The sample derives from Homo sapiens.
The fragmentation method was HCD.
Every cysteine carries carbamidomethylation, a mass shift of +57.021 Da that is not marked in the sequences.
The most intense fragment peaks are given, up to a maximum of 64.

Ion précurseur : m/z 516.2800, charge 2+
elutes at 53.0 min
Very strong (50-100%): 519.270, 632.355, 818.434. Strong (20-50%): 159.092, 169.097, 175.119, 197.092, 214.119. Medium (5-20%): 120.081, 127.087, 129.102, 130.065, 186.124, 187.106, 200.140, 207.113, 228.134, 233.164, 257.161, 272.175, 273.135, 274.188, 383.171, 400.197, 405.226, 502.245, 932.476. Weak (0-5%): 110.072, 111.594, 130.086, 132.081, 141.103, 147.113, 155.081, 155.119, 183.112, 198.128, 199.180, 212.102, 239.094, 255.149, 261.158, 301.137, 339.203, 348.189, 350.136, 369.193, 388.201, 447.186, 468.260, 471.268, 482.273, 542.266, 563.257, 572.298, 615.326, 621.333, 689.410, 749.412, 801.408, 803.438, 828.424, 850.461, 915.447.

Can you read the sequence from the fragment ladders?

Precursor m/z 516.2800, charge 2+, neutral mass 1030.545 Da.

y-ion series, C-terminus onward, starting at 19.018 (water plus a proton):
y1 175.119: +156.101 = R
y2 274.188: +99.069 = V
y3 405.226: +131.038 = M
y4 519.270: +114.044 = N
y5 632.355: +113.085 = L/I
y6 818.434: +186.079 = W
y7 932.476: +114.042 = N
How far from the last y ion to MH+? 99.08 = V

From a start of one proton (1.007), the b ions read from the N-terminal end:
b2 214.119: +213.112 = a gap (could be G + R, or N + V, in either order)
b3 400.197: +186.078 = W

The matched peptide is VNWLNMVR, calculated mass 1030.538 Da. The masses do not tell L from I, so that choice is not read from the ladders.

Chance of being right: 90%
Fragment matches:
imm. W	159.09
y1	175.12
a2	186.12
b2-17	197.09
int(LN-28)	200.14
b2	214.12
int(LN)	228.13
y2-17	257.16
y2	274.19
b3-17	383.17
y3-17	388.20
b3	400.20
y3	405.23
y4-17	502.25
y4	519.27
y5-17	615.33
y5	632.36
y6-17	801.41
y6	818.43
y7-17	915.45
y7	932.48